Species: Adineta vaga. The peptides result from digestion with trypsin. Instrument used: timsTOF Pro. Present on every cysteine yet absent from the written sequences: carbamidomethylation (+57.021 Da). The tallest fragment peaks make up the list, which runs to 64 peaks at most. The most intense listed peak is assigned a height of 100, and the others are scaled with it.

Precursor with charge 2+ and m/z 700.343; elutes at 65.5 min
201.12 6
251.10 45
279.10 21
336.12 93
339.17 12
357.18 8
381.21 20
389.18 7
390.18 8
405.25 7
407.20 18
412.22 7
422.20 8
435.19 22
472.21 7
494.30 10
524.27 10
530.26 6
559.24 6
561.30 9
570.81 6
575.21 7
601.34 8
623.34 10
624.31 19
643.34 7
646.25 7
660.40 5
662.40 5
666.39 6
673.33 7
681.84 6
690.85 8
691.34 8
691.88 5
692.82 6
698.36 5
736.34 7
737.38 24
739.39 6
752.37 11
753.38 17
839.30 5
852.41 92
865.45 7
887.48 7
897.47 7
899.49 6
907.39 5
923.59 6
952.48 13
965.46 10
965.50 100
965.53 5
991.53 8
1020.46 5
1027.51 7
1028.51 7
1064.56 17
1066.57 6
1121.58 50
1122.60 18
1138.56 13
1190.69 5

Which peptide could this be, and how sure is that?
DYGVIDNEISFK (confidence 0.99)

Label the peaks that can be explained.
- 201.12: int IS
- 251.10: a2
- 279.10: b2
- 336.12: b3
- 339.17: int NEI-H2O
- 357.18: int NEI
- 381.21: y3
- 435.19: b4
- 472.21: int IDNE
- 494.30: y4
- 524.27: y9-NH3^2
- 530.26: b5-H2O
- 561.30: y10^2
- 623.34: y5
- 691.34: prec-H2O^2
- 737.38: y6
- 852.41: y7
- 965.50: y8
- 1064.56: y9
- 1121.58: y10

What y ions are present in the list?
y3, y4, y5, y6, y7, y8, y9 and y10.